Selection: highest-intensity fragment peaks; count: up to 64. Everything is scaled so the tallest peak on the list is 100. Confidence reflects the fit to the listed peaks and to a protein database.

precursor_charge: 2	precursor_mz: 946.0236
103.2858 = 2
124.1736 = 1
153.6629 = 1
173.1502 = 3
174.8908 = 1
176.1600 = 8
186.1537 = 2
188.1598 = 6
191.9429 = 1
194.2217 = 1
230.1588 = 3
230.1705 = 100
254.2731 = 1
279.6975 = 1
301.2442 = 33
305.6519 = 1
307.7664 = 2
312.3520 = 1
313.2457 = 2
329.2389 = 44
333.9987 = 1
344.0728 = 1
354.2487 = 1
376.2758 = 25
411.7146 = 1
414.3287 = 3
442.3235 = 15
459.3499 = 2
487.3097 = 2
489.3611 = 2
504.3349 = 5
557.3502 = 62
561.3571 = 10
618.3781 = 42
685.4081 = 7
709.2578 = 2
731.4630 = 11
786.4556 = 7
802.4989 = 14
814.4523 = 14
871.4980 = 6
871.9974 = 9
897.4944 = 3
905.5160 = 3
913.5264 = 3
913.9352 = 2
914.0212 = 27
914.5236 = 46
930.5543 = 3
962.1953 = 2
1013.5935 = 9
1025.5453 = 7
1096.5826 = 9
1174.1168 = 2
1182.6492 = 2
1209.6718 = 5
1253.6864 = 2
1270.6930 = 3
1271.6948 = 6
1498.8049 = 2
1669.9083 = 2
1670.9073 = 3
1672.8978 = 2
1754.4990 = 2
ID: (+229.16)-VIDQEM(+15.99)QAIGGQK(+229.16) (prob. 99%)
Modifications: a TMT 6/10/11-plex tag on the N-terminus, oxidation on M6 and a TMT 6/10/11-plex tag on K13 | Explained intensity: 85% | Bond coverage: 12 of 12 | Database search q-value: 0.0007 | Protein's organism: Mus musculus
Identified fragments: 230.1705 = intact tag, 301.2442 = a1, 329.2389 = b1, 376.2758 = y1, 414.3287 = a2, 442.3235 = b2, 487.3097 = y2-NH3, 504.3349 = y2, 557.3502 = b3, 561.3571 = y3, 618.3781 = y4, 685.4081 = b4, 731.4630 = y5, 786.4556 = a5, 802.4989 = y6, 814.4523 = b5, 897.4944 = b6-CH4SO, 913.5264 = y7-NH3, 914.0212 = parent-CH4SO^2, 914.5236 = parent-CH4SO^2 iso1, 930.5543 = y7, 1013.5935 = y8-CH4SO, 1025.5453 = b7-CH4SO, 1096.5826 = b8-CH4SO, 1209.6718 = b9-CH4SO, 1270.6930 = y10-CH4SO, 1498.8049 = y12-CH4SO

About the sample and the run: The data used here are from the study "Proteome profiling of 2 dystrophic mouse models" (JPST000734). This one is from Mus musculus. Sample conditions: strain: C57BL/6 background; material: tibialis anterior muscle; health: mixed: healthy and Duchenne muscular dystrophy models; multiplexed genotypes: wild type, mdx, mdx52 (3 mice each); fraction: IEF fraction 41. The protein sample was treated with trypsin for digestion. How were the spectra acquired? On Q Exactive, using HCD.